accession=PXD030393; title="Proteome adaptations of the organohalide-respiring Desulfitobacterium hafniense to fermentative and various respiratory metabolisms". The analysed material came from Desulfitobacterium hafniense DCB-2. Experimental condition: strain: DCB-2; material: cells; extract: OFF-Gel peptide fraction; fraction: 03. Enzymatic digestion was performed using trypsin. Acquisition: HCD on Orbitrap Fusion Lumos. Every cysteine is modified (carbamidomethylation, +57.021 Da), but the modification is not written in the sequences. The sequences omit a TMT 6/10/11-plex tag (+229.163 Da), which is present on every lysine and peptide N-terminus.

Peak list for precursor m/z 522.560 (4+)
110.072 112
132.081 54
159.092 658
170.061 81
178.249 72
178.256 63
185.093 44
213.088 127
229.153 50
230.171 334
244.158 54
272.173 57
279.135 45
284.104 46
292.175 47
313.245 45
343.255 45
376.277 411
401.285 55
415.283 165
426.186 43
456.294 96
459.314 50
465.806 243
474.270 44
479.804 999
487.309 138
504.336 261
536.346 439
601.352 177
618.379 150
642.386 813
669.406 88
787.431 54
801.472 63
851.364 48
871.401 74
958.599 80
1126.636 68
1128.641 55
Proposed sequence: LKEEIPDWNQK - secure, 99%
Modified residues: only the fixed ones
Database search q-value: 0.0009
Observed mass: 2086.211 Da
Fragment ions: imm. W 159.09; internal PD-28 185.09; internal PD 213.09; tag ion 230.17; y2-17^2 244.16; b1 343.26; y1 376.28; b3^2 415.28; b4^2 479.80; y2-17 487.31; y2 504.34; b5^2 536.35; y3-17 601.35; y3 618.38; b7^2 642.39; y4-17 787.43; b4 958.60